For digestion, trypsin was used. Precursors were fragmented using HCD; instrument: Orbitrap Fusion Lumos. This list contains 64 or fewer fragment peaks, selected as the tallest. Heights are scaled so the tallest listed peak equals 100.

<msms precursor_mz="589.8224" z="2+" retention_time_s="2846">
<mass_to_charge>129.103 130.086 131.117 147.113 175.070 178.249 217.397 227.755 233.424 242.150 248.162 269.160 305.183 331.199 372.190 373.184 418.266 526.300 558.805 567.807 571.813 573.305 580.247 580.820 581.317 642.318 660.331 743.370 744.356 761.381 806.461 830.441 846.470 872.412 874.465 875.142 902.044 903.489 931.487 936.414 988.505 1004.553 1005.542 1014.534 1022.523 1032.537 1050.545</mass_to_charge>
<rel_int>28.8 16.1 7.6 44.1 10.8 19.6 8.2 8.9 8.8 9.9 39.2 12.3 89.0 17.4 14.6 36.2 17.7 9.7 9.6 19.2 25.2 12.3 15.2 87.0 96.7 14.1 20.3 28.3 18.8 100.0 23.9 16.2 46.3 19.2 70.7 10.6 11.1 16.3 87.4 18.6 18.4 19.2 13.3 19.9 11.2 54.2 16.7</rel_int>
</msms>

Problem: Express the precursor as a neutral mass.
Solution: Result 1177.630 Da; calc: (m/z − 1.00728) × 2.

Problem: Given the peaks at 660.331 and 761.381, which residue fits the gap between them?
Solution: Difference 101.050, in line with threonine (T) (residue mass 101.048).

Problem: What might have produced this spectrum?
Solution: RTDLSSTIGTK (secure, 99%)

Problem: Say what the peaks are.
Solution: 129.10 (y1-H2O+), 130.09 (y1-NH3+), 147.11 (y1+), 175.07 (SS internal), 248.16 (y2+), 305.18 (y3+), 372.19 (b7-H2O++), 373.18 (b3+), 418.27 (y4+), 573.31 (b5+), 580.82 (precursor-H2O++), 581.32 (precursor-NH3++), 642.32 (b6-H2O+), 660.33 (b6+), 743.37 (b7-H2O+), 744.36 (b7-NH3+), 761.38 (b7+), 806.46 (y8+), 846.47 (a8+), 874.47 (b8+), 903.49 (y9-H2O+), 931.49 (b9+), 1014.53 (b10-H2O+), 1032.54 (b10+)

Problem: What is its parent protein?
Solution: Uncharacterized protein ZK1073.1 (ZK1073.1, O02485), residues 210 to 220.